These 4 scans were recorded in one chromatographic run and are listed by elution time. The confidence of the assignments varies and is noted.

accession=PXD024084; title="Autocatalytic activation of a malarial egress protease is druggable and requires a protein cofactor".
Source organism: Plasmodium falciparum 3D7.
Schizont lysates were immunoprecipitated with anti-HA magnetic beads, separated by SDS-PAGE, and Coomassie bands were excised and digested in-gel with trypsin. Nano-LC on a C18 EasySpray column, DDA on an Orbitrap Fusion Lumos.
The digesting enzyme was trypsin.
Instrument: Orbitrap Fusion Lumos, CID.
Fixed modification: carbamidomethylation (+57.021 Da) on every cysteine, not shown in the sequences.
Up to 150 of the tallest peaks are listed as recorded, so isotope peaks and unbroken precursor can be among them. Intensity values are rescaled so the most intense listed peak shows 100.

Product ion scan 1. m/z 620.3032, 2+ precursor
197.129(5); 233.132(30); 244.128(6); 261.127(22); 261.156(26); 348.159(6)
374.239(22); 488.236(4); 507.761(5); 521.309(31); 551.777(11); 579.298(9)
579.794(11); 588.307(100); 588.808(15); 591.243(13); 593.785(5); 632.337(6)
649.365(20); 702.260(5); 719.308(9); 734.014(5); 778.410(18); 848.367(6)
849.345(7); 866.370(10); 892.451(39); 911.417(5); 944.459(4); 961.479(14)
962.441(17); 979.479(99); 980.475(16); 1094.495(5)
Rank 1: M[Oxidation]LSNEQFINK [99%]
Mass error: -3.8 ppm
Peak labels:
ion	m/z
b2-CH4SO	197.129
a2	233.132
y2-NH3	244.128
b2	261.127
y2	261.156
b3	348.159
y3	374.239
y4	521.309
p-CH4SO^2+	588.307
p-CH4SO^2+ isotope	588.808
b5	591.243
y5-NH3	632.337
y5	649.365
b6	719.308
y6	778.410
b7-H2O	848.367
b7-NH3	849.345
b7	866.370
y7	892.451
y8-H2O	961.479
y8	979.479
y8 isotope	980.475

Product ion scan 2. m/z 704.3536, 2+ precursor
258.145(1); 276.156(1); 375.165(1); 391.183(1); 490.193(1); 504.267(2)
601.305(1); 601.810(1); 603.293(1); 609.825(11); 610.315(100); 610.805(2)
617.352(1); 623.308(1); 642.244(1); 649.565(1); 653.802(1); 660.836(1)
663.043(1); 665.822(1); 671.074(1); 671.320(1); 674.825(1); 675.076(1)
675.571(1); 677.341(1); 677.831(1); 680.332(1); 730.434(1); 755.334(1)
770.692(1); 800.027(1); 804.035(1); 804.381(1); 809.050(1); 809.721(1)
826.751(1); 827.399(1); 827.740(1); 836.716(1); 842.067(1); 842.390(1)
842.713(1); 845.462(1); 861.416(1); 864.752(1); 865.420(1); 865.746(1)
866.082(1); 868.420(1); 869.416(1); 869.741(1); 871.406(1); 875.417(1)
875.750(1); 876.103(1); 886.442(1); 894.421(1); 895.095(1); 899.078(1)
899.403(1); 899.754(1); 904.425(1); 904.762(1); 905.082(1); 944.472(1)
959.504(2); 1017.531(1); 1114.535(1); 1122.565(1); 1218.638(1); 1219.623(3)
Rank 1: STPYNN[Deamidated]IILDEK [55%] or STPYN[Deamidated]NIILDEK [40%]
The doubt is over which residue is modified.
Peak labels (top candidate):
ion	m/z
a3	258.145
y2	276.156
int. PYN	375.165
y3	391.183
int. PYNN[Deamidated]	490.193
y4	504.267
y10-H2O^2+	601.305
y10-H2O^2+ isotope	601.810
y10^2+	610.315
y5	617.352
y11^2+	660.836
y6	730.434
y7	845.462
y8	959.504
b9	1017.531
b10-H2O	1114.535
y9	1122.565
y10	1219.623

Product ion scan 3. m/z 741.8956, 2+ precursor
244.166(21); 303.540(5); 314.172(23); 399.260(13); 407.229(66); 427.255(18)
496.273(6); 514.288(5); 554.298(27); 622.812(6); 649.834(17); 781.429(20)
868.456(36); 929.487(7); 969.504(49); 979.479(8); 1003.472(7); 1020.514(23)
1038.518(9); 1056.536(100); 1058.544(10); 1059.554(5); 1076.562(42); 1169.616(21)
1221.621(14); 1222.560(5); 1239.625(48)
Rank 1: LAEISTSNLFYPK [99%]
Mass error: +0.0 ppm
Peak labels:
ion	m/z
y2	244.166
b3	314.172
a4	399.260
y3	407.229
b4	427.255
b5-H2O	496.273
b5	514.288
y4	554.298
y11^2+	649.834
y6	781.429
y7	868.456
b9	929.487
y8	969.504
y9-H2O	1038.518
y9	1056.536
b10-H2O	1058.544
b10-H2O isotope	1059.554
b10	1076.562
y10	1169.616
b11-H2O	1221.621
b11	1239.625

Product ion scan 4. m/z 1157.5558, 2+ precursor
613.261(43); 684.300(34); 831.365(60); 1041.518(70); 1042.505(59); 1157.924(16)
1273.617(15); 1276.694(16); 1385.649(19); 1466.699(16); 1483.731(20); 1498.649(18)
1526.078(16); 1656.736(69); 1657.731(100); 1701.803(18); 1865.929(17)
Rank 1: SSSLALVGTNNNDPIFAYCE[Methyl]K [35%] or anything else [65%]
Peak labels:
ion	m/z
y4	613.261
y5	684.300
y6	831.365
y8	1041.518
b13	1273.617
b15-NH3	1466.699
b15	1483.731
y12	1498.649
y14	1656.736
y14 isotope	1657.731
b17	1701.803